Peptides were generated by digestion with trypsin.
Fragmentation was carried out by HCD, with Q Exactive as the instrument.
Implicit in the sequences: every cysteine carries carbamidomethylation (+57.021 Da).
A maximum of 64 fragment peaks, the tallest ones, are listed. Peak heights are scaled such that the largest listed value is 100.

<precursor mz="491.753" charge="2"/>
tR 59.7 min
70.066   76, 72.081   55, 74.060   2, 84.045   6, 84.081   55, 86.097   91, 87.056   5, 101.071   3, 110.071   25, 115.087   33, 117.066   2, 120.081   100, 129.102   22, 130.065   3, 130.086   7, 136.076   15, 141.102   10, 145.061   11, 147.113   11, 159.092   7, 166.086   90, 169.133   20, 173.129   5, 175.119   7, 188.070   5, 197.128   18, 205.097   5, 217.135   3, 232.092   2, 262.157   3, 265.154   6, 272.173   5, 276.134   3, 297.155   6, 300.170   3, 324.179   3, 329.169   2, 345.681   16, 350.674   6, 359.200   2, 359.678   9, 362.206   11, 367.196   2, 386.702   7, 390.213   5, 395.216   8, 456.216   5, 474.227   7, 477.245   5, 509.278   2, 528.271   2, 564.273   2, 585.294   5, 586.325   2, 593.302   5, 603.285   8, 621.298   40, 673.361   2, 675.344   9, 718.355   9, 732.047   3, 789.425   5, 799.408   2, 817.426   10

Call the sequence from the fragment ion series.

The neutral mass calculated from the precursor m/z 491.753 and charge 2+ is 981.491 Da.

y series | from C-terminus | start H2O + H+ (19.018):
y1 166.086: +147.068 = F
y2 265.154: +99.068 = V
y3 362.206: +97.052 = P
y4 509.278: +147.072 = F
From the last y ion to the intact peptide (MH+): 473.22 = a gap (residues unknown)

b ladder from the N-terminus, baseline proton = 1.007:
b2 145.061: +144.054 = possibly G + S (order not shown)
b3 232.092: +87.031 = S
b(n) 474.227: +242.135 = possibly E + L/I, or K + N (order not shown)
b(n) 621.298: +147.071 = F
b(n) 718.355: +97.057 = P
b(n) 817.426: +99.071 = V
Subtract the last b ion from the whole peptide (MH+, less water): 147.06 = F

Putting the steps together: <gap 144.054>S<gap 242.135>FPVF. This is not a full sequence.

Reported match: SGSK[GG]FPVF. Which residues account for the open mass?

144.054 = SG (calculated 144.053)
242.135 = K[GG] (calculated 242.138)
The peptide's calculated mass is 981.492 Da.

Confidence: 0.99
Peak labels: imm. F at 120.081; y1 at 166.086; imm. P at 70.066; imm. V at 72.081; b5 at 621.298; internal PV-28 at 169.133; internal PV at 197.128; b2 at 145.061; y3 at 362.206; b7 at 817.426; b6 at 718.355; b6^2+ at 359.678; b5-18 at 603.285; b4 at 474.227; y2 at 265.154; b6-18^2+ at 350.674; internal SK[GG]F at 477.245; internal K[GG]F at 390.213; a5 at 593.302; b4-18 at 456.216; a7 at 789.425; b3 at 232.092; b7-18 at 799.408; y4 at 509.278; a2 at 117.066